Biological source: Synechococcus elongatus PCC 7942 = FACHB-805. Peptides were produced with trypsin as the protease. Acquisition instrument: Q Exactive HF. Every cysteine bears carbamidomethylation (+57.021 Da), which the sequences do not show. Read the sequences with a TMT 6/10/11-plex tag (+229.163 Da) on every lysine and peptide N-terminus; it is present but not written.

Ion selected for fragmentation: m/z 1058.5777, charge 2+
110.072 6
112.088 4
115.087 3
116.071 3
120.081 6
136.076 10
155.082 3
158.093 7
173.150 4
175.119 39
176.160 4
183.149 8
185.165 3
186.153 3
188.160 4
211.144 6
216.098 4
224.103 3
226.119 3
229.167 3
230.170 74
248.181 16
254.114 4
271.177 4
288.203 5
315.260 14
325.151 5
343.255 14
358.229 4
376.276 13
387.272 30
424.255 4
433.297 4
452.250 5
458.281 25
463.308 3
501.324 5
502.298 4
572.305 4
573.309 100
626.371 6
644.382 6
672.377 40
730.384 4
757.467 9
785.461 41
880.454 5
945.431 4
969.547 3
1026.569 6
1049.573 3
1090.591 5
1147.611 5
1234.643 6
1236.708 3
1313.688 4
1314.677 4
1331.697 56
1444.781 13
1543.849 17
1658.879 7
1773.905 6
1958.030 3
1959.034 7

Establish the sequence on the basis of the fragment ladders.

For precursor m/z 1058.5777 and charge 2+: neutral mass 2115.141 Da.

y ions in order from the C-terminus, measured from water plus a proton (19.018):
y1 175.119: +156.101 = R
y2 288.203: +113.084 = L/I
y3 387.272: +99.069 = V
y4 502.298: +115.026 = D
y 880.454: +378.156 = an unread stretch
y 1090.591: +210.137 = a gap, perhaps L/I + P
y 1147.611: +57.020 = G
y 1234.643: +87.032 = S
y 1331.697: +97.054 = P
y 1444.781: +113.084 = L/I
y 1543.849: +99.068 = V
y 1658.879: +115.030 = D
y 1773.905: +115.026 = D
From: last y ion; to: whole peptide (MH+); difference: 342.24 = L/I with the terminal +229.16

b ions in order from the N-terminus, measured from a proton (1.007):
b1 343.255: +342.248 = L/I with the terminal +229.16
b2 458.281: +115.026 = D
b3 573.309: +115.028 = D
b4 672.377: +99.068 = V
b5 785.461: +113.084 = L/I
b7 969.547: +184.086 = a gap, perhaps P + S
b8 1026.569: +57.022 = G
b10 1236.708: +210.139 = a gap, perhaps L/I + P

So far the sequence reads LDDVLPSG(210.139 Da)(378.156 Da)DVLR, with masses in place of the unread parts. Leu and Ile weigh the same, so both are written L.

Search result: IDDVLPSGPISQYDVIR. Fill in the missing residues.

- PI: calculated 210.137, observed 210.139
- SQY: calculated 378.154, observed 378.156
The whole peptide comes to 2115.141 Da, against 2115.141 measured.

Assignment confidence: high, 99%
Fragment annotation:
* 112.088 = imm(R-NH3)
* 136.076 = imm(Y)
* 155.082 = int(GP)
* 158.093 = y1-NH3
* 175.119 = y1
* 183.149 = int(LP-CO)
* 211.144 = int(LP)
* 216.098 = int(SQ)
* 230.170 = tag ion
* 271.177 = y2-NH3
* 288.203 = y2
* 315.260 = a1
* 343.255 = b1
* 387.272 = y3
* 452.250 = int(PSGPI)
* 458.281 = b2
* 502.298 = y4
* 573.309 = b3
* 644.382 = a4
* 672.377 = b4
* 757.467 = a5
* 785.461 = b5
* 880.454 = y7
* 969.547 = b7
* 1026.569 = b8
* 1049.573 = prec-H2O 2+
* 1090.591 = y9
* 1147.611 = y10
* 1234.643 = y11
* 1236.708 = b10
* 1313.688 = y12-H2O
* 1314.677 = y12-NH3
* 1331.697 = y12
* 1444.781 = y13
* 1543.849 = y14
* 1658.879 = y15
* 1773.905 = y16